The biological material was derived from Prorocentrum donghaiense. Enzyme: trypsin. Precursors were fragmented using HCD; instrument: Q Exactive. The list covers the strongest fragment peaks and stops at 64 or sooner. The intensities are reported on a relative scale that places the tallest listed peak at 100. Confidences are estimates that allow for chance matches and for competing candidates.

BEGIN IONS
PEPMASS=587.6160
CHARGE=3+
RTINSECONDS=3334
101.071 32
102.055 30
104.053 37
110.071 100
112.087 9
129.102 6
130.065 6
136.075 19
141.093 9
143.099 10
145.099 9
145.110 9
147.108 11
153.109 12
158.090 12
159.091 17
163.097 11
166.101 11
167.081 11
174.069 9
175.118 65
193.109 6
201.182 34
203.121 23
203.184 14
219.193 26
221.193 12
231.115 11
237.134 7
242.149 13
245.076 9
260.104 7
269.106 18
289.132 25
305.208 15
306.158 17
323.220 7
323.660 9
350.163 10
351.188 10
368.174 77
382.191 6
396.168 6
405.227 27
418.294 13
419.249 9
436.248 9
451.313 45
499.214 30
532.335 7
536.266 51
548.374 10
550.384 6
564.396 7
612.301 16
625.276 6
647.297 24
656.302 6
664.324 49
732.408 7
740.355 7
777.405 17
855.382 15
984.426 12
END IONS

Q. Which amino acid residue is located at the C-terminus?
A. R, that is, arginine.

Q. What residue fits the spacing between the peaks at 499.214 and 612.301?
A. A residue mass of 113.084, that of leucine or isoleucine (L/I), matches the observed gap of 113.087.

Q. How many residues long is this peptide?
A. 14 residues in total.

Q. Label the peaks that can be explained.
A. [(175.118, "y1 +R"), (306.158, "y2 +M"), (405.227, "y3 +V"), (536.266, "y4 +M"), (664.324, "y5 +Q"), (777.405, "y6 +L"), (231.115, "b2 +MV"), (368.174, "b3 +H"), (499.214, "b4 +M"), (612.301, "b5 +L"), (740.355, "b6 +Q"), (855.382, "b7 +D"), (984.426, "b8 +E"), (158.090, "y1-17"), (289.132, "y2-17"), (647.297, "y5-17"), (350.163, "b3-18"), (237.134, "int(VH)"), (242.149, "int(LQ)"), (245.076, "int(DE)"), (260.104, "int(QM)"), (269.106, "int(HM)"), (382.191, "int(HML)"), (101.071, "immonium Q"), (102.055, "immonium E"), (104.053, "immonium M"), (110.071, "immonium H"), (112.087, "immonium R-17")]

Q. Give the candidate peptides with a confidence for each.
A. MVHMLQDELQMVMR 99%